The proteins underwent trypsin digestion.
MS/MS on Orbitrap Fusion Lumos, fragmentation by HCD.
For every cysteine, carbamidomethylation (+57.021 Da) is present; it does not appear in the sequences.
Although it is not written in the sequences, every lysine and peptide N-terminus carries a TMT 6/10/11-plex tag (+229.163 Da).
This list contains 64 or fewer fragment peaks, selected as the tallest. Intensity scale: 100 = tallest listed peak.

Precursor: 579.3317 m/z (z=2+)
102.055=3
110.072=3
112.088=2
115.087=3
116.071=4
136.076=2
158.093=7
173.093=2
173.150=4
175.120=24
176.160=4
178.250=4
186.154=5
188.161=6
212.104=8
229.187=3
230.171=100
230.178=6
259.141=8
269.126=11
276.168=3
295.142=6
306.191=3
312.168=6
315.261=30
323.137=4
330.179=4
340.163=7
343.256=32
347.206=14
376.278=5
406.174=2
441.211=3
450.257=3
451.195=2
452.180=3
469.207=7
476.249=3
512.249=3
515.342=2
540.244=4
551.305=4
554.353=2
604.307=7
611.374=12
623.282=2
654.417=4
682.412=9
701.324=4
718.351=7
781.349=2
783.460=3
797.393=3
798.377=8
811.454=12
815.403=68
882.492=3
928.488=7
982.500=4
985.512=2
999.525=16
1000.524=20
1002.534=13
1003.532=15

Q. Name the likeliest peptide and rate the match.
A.
#1 LPNGAEATR 99%

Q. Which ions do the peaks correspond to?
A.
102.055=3 E immonium
110.072=3 unknown
112.088=2 R-NH3 immonium
115.087=3 unknown
116.071=4 unknown
136.076=2 unknown
158.093=7 y1-NH3
173.093=2 AT internal
173.150=4 unknown
175.120=24 y1
176.160=4 unknown
178.250=4 unknown
186.154=5 unknown
188.161=6 unknown
212.104=8 PN internal
229.187=3 unknown
230.171=100 cleaved tag
230.178=6 unknown
259.141=8 y2-NH3
269.126=11 PNG internal
276.168=3 y2
295.142=6 unknown
306.191=3 unknown
312.168=6 unknown
315.261=30 a1
323.137=4 unknown
330.179=4 y3-NH3
340.163=7 PNGA internal
343.256=32 b1
347.206=14 y3
376.278=5 unknown
406.174=2 unknown
441.211=3 unknown
450.257=3 unknown
451.195=2 unknown
452.180=3 unknown
469.207=7 PNGAE internal
476.249=3 y4
512.249=3 unknown
515.342=2 unknown
540.244=4 PNGAEA internal
551.305=4 unknown
554.353=2 b3
604.307=7 y6
611.374=12 b4
623.282=2 unknown
654.417=4 a5
682.412=9 b5
701.324=4 y7-NH3
718.351=7 y7
781.349=2 unknown
783.460=3 a6
797.393=3 y8-H2O
798.377=8 y8-NH3
811.454=12 b6
815.403=68 y8
882.492=3 b7
928.488=7 unknown
982.500=4 unknown
985.512=2 unknown
999.525=16 unknown
1000.524=20 unknown
1002.534=13 unknown
1003.532=15 unknown

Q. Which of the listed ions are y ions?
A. y1, y2, y3, y4, y6, y7 and y8.

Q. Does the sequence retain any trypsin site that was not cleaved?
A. None present.

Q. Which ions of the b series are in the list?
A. b1, b3, b4, b5, b6 and b7.

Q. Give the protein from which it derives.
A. NUDIX hydrolase (Dhaf_3464, B8FQ21), residues 43 to 51.